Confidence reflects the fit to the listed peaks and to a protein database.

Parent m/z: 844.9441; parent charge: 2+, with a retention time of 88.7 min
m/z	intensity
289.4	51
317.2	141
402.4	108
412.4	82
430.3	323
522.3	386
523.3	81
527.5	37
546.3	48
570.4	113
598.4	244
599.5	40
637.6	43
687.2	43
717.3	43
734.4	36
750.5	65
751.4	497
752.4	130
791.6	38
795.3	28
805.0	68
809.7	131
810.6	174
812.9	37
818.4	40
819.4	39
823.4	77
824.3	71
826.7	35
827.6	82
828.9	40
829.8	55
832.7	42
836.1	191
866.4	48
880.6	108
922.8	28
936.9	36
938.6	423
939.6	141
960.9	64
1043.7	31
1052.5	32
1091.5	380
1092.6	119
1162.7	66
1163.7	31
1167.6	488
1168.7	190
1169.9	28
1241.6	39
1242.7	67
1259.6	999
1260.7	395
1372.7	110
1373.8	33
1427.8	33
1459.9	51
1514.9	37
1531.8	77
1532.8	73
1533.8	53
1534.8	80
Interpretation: [TMT6plex]-SLPAPQDNDFLSR (very strong, 99%)
Monoisotopic mass: 1687.8732 Da; Precursor error: +0.2 ppm; Backbone bonds with an ion: 10 of 12; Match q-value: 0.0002; Protein match: Receptor-interacting serine/threonine-protein kinase 2 (RIPK2, O43353); Location: 363-375; Order not fixed by the main ion series: P5-Q6, F10-L11
Explained peaks: 522.3 (y4), 751.4 (y6), 866.4 (y7), 1091.5 (y9), 546.3 (y9^2+), 1162.7 (y10), 1259.6 (y11), 1372.7 (y12), 317.2 (b1), 430.3 (b2), 527.5 (b3), 598.4 (b4), 823.4 (b6), 938.6 (b7), 1052.5 (b8), 1167.6 (b9), 1427.8 (b11), 1514.9 (b12), 734.4 (y6-17), 1241.6 (y11-18), 412.4 (b2-18), 402.4 (a2), 570.4 (a4), 836.1 (prec-18^2+), 523.3 (y4 isotope), 599.5 (b4 isotope), 752.4 (y6 isotope), 939.6 (b7 isotope), 1092.6 (y9 isotope), 1163.7 (y10 isotope), 1168.7 (b9 isotope), 1260.7 (y11 isotope), 1373.8 (y12 isotope)

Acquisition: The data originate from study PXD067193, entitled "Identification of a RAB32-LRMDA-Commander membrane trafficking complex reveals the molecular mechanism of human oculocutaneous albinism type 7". The origin of the sample is Homo sapiens. Recorded for this sample: material: GFP-trap pulldown from cultured cells; treatment: GFP-trap pull-down; method: TMT 10plex, high-pH fractionated, SPS-MS3, Proteome Discoverer result file. For digestion, trypsin was used. Fragmentation method: CID. Low-resolution MS/MS; allow 0.5 m/z on fragment masses.